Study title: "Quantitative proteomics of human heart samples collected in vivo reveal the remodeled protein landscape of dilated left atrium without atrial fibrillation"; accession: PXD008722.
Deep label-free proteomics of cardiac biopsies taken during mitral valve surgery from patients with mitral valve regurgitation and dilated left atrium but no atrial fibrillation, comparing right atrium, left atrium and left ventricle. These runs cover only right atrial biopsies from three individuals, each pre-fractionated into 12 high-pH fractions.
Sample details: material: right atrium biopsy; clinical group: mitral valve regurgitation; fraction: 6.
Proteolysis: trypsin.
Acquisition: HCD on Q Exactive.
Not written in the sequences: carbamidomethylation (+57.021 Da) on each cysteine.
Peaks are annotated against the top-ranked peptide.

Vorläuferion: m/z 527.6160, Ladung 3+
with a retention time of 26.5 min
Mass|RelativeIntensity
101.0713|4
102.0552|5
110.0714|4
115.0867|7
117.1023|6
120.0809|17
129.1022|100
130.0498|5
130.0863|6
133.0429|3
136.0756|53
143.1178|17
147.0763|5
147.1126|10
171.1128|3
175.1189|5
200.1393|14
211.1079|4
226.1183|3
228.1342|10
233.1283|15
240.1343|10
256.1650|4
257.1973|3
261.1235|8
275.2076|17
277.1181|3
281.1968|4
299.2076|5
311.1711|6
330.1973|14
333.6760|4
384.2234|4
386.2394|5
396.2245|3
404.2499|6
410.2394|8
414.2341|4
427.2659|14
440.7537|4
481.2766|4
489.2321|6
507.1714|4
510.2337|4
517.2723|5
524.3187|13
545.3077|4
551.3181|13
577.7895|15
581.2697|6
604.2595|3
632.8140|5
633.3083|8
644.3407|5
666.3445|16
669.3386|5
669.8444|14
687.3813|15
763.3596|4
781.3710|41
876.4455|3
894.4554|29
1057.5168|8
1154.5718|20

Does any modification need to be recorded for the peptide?
Yes, it has deamidation on Q11.

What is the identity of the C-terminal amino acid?
Lysine, i.e. K.

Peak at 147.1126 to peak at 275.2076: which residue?
Observed difference: 128.0950. Matching residue: lysine (K). Residue mass: 128.0950.

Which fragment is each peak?
imm(Q) at 101.0713 | imm(F) at 120.0809 | y1-H2O at 129.1022 | y1-NH3 at 130.0863 | imm(Y) at 136.0756 | y1 at 147.1126 | b2 at 200.1393 | internal-QP at 226.1183 | internal-VQ at 228.1342 | internal-PY-CO at 233.1283 | y2-H2O at 257.1973 | internal-PY at 261.1235 | y2 at 275.2076 | internal-FQ(+0.98) at 277.1181 | b3-H2O at 281.1968 | b3 at 299.2076 | y5^2 at 333.6760 | y3-H2O at 386.2394 | y3 at 404.2499 | b4-NH3 at 410.2394 | b4 at 427.2659 | internal-PYLD at 489.2321 | internal-DDFQ(+0.98) at 507.1714 | b5 at 524.3187 | y4 at 551.3181 | y9^2 at 577.7895 | internal-PYLDD at 604.2595 | y10-H2O^2 at 632.8140 | y10-NH3^2 at 633.3083 | y5 at 666.3445 | b6 at 687.3813 | y6-H2O at 763.3596 | y6 at 781.3710 | y7-H2O at 876.4455 | y7 at 894.4554 | y8 at 1057.5168 | y9 at 1154.5718

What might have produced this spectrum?
#1 AKVQPYLDDFQ(+0.98)KK, probability 99%